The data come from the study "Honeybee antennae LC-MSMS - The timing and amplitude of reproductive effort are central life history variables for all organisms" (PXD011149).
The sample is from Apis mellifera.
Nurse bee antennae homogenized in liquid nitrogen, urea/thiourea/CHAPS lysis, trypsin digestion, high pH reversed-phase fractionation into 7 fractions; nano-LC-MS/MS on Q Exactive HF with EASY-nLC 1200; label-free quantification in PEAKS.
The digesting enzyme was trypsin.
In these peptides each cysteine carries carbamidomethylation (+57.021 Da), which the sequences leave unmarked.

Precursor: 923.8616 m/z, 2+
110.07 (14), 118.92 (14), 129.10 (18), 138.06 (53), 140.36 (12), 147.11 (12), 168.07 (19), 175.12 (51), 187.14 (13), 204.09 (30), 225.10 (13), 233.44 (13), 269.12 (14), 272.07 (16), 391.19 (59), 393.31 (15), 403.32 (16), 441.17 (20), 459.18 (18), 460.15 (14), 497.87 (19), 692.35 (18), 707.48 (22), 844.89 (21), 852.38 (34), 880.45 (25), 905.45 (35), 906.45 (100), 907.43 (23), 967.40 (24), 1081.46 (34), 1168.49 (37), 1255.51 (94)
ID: QCSTDSSNDCSTISER
Posterior probability: 99%
Molecular formula: C67H111N23O34S2
Calculated monoisotopic mass: 1845.7105 Da
Precursor mass error: -1.0 ppm
Matched intensity: 41%
Bond coverage: 8 of 15
From protein: Acetyl-coenzyme A transporter 1 (408402, A0A7M7LQ06)
Residues: 440-455
Organism: Apis mellifera
Measured neutral mass: 1845.709 Da
Residues whose order the peaks leave open: Q1-D5, S11-I13, S14-E15
Ions assigned:
y1 175.12
y3 391.19
y6 692.35
y7 852.38
y8 967.40
y9 1081.46
y10 1168.49
y11 1255.51
b2-NH3 272.07
b4-NH3 460.15